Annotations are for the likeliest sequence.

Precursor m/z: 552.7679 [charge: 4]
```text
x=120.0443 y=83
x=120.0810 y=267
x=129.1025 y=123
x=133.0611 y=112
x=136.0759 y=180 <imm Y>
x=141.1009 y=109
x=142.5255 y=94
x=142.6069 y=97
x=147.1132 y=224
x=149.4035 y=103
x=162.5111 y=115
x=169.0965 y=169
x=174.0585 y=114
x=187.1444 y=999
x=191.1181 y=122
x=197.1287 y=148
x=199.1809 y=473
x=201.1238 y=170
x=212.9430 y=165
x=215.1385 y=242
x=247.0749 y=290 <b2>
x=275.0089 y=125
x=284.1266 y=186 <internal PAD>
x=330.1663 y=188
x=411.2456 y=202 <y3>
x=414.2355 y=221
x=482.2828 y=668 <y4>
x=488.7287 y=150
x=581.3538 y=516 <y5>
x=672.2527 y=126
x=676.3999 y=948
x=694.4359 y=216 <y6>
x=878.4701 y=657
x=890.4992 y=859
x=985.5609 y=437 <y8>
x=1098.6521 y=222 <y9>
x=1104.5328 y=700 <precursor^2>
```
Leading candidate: MDEPADADAGHIQYLVAVHR, highly likely
Modifications: none; Elemental formula: C95H146N28O31S; Precursor mass error: -0.2 ppm; Share of listed intensity explained: 33%; Backbone bonds with an ion: 7 of 19; Observed mass: 2207.042 Da; Order not shown by the fragments: M1-D2, E3-H11, Q13-Y14, V18-R20

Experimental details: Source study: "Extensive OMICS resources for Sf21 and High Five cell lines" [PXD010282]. Species listed for the study: Spodoptera frugiperda and Trichoplusia ni. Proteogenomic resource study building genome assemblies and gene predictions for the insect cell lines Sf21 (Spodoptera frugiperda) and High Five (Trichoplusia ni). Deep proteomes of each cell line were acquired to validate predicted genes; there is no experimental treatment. For digestion, trypsin was used. Multiply charged fragments may be listed at their singly charged m/z, since the data were charge-deconvoluted.